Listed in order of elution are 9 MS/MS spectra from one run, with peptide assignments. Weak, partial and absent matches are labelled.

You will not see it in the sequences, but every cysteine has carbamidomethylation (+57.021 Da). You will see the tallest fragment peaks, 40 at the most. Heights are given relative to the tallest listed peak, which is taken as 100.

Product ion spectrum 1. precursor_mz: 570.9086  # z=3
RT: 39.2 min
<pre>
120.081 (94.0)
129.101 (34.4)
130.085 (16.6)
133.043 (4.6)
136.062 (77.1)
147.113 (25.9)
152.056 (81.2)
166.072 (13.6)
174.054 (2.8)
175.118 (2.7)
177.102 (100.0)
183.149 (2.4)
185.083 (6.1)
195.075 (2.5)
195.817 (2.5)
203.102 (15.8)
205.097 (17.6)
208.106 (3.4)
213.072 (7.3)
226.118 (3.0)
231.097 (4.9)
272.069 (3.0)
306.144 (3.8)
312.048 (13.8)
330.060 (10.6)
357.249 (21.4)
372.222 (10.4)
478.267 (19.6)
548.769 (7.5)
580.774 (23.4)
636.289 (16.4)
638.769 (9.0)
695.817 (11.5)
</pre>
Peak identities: y1 +K (147.113), y3 +PL (357.249), y10^2 (638.769), b2 +GF (205.097), b3 +T (306.144), y1-H2O (129.101), y1-NH3 (130.085), a2 (177.102), int(TE-CO) (203.102), int(TE) (231.097), imm(F) (120.081), imm(C(cam)) (133.043)
Candidate peptides:
#1 GFTECEM[+15.9949]TKSS[+79.9663]PLK (favoured, 65%)
#2 GFTECEM[+15.9949]TKS[+79.9663]SPLK (outside chance, 15%)
#3 GFTECEM[+15.9949]T[+79.9663]KSSPLK (outside chance, 5%)
Positional isomers that this scan does not fully resolve.

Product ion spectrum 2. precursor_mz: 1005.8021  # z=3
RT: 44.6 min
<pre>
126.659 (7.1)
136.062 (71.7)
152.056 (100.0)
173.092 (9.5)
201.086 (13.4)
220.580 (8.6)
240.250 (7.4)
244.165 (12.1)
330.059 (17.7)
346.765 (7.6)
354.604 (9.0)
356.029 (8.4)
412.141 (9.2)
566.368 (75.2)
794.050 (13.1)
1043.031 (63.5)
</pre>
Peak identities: y2 +PK (244.165), y5 +PPK (566.368), b2 +AE (201.086), y22-H3PO4^2 (1043.031), a2 (173.092)
Candidate peptides:
#1 AESSSGGGTVPSSAGILEQGPSPGDGS[+79.9663]PPKPK (outside chance, 35%)
#2 AESSSGGGTVPSSAGILEQGPS[+79.9663]PGDGSPPKPK (outside chance, 15%)
Positional isomers that this scan does not fully resolve.

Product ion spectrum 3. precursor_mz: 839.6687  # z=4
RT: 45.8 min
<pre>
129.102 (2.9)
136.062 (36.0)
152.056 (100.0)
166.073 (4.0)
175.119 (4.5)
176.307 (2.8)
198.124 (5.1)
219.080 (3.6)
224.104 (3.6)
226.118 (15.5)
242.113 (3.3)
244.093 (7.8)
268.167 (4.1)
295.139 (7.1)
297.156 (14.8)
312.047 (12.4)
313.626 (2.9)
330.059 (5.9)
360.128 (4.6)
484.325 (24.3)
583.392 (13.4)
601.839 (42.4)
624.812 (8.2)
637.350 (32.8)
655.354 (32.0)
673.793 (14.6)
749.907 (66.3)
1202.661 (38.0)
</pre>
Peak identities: y1 +R (175.119), y4 +PVL (484.325), y5 +V (583.392), y11 (1202.661), y11^2 (601.839), y12^2 +A (637.350), y14^2 +PQ (749.907), b7 (655.354), int(PQ-CO) (198.124), int(SGP-H2O) (224.104), int(PQ) (226.118), int(SGP) (242.113), int(GEG) (244.093), int(QAP) (297.156)
Candidate peptides:
#1 RVASGPSPGEGIS[+79.9663]PQSAQAPQAPGDNHVVPVLR (uncertain, 50%)
#2 RVASGPSPGEGISPQS[+79.9663]AQAPQAPGDNHVVPVLR (outside chance, 10%)
Positional isomers that this scan does not fully resolve.

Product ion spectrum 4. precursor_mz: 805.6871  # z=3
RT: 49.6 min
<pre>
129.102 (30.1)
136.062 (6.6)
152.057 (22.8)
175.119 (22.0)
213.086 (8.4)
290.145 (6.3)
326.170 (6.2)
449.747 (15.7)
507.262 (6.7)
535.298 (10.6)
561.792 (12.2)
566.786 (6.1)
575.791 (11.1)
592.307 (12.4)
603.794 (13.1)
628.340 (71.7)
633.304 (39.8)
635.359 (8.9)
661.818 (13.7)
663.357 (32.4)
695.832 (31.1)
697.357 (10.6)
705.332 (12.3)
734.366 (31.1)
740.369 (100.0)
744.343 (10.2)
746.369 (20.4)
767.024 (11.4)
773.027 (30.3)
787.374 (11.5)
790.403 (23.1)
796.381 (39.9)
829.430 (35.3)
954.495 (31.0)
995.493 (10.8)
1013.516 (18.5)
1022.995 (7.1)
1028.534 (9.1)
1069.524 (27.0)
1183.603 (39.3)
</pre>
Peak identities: y1 +R (175.119), y2 +D (290.145), y5 +PLQ (628.340), b5 (535.298), b6 +Q (663.357), y6-H3PO4 (697.357), y9-H3PO4 (954.495), y10-H3PO4 (1069.524), y11-H3PO4^2 (603.794), y13-H3PO4^2 (695.832), b8-H3PO4 (829.430), b10-H3PO4 (1013.516), b10-H3PO4^2 (507.262), b11-H3PO4^2 (575.791), b12-H3PO4^2 (633.304), b13-H3PO4^2 (661.818), b14-H3PO4^2 (705.332), a6 (635.359), p-H3PO4^3 (773.027)
Candidate peptides:
#1 [-17.0265]-QPGLRQPS[+79.9663]PSHDGSLS[+79.9663]PLQDR (secure, 98%)

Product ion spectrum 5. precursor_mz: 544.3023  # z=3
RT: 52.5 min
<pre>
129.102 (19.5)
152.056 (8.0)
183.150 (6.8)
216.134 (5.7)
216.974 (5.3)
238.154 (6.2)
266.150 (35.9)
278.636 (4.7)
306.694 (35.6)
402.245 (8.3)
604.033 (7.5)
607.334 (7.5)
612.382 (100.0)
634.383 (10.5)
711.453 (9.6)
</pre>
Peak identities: y3 +VQR (402.245), y5 +PL (612.382), y5^2 (306.694), y6 +V (711.453), y11^2 (634.383), b3-H3PO4 (266.150), int(SK) (216.134)
Candidate peptides:
#1 S[+79.9663]PVVELSKVPLVQR (probable, 90%)

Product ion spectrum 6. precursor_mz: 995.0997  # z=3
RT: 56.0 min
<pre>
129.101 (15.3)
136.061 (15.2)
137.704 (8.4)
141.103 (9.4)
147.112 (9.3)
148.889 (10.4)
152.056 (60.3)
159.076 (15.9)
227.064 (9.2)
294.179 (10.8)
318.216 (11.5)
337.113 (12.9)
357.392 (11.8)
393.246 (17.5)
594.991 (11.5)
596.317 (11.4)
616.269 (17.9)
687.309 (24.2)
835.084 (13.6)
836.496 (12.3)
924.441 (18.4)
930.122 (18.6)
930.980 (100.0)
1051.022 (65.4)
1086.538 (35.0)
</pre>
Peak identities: y1 +K (147.112), y2 +F (294.179), y3 +V (393.246), y7 (836.496), y17^2 (930.980), b2 +TG (159.076), y1-H2O (129.101), y20-H3PO4^2 (1051.022), y21-H3PO4^2 (1086.538), b7-H3PO4 (616.269), b8-H3PO4 (687.309)
Candidate peptides:
#1 TGSGS[+79.9663]PFAGNS[+79.9663]PAREGEQDAASLKDVFK (favoured, 70%)
#2 TGS[+79.9663]GSPFAGNS[+79.9663]PAREGEQDAASLKDVFK (outside chance, 20%)
Positional isomers that this scan does not fully resolve.

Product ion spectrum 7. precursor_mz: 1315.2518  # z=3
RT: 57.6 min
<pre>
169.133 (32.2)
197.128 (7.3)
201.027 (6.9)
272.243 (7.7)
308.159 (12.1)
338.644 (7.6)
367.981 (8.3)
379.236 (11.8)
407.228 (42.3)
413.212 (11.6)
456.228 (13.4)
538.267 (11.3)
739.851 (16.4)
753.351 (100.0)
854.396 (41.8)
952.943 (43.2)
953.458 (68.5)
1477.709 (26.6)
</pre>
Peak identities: y3 +HEK (413.212), y6 +PQD (753.351), y7 +T (854.396), y8 +V (953.458), y13 (1477.709), b3 +[-17.0265]-QVP (308.159), b4 +V (407.228), b5 +M (538.267), y18-H3PO4^2 (952.943), int(VP-CO) (169.133), int(VP) (197.128), int(PVMQ) (456.228)
Candidate peptides:
#1 [-17.0265]-QVPVMQGTGM[+15.9949]QGASIQGGSQPGGFS[+79.9663]PGQNQVTPQDHEK (uncertain, 60%)

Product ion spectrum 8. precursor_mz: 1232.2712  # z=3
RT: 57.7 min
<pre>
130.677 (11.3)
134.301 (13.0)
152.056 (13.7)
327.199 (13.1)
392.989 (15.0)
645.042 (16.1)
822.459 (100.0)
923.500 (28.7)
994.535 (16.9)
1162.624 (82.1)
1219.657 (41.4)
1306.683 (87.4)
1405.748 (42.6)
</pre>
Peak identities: y7 (822.459), y8 +T (923.500), y9 +A (994.535), y11 +PA (1162.624), y12 +G (1219.657), y13 +S (1306.683), y14 +V (1405.748)
Candidate peptides:
#1 AHSS[+79.9663]PASLQLGAVS[+79.9663]PGTLTPTGVVSGPAATPTAQHLR (outside chance, 15%)
#2 AHSS[+79.9663]PASLQLGAVSPGTLT[+79.9663]PTGVVSGPAATPTAQHLR (outside chance, 10%)
#3 AHSSPASLQLGAVS[+79.9663]PGTLT[+79.9663]PTGVVSGPAATPTAQHLR (outside chance, 5%)
Positional isomers that this scan does not fully resolve.

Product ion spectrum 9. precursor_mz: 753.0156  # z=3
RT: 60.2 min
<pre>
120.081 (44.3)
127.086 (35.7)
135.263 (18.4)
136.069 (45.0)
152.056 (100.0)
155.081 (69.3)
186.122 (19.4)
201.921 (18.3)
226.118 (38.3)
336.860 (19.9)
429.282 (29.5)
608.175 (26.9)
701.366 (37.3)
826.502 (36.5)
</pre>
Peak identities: y4 (429.282), y8 (826.502), y13^2 (701.366), b2 +GP (155.081), b3 +A (226.118), a2 (127.086), int(KG) (186.122), imm(F) (120.081)
Candidate peptides:
#1 GPAFNMAS[+79.9663]PESDFGINLKGPK (probable, 90%)

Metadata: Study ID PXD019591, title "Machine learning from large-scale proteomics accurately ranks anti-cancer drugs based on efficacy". The sample was obtained from Homo sapiens. Digestion was done with trypsin. Instrument used: Q Exactive Plus.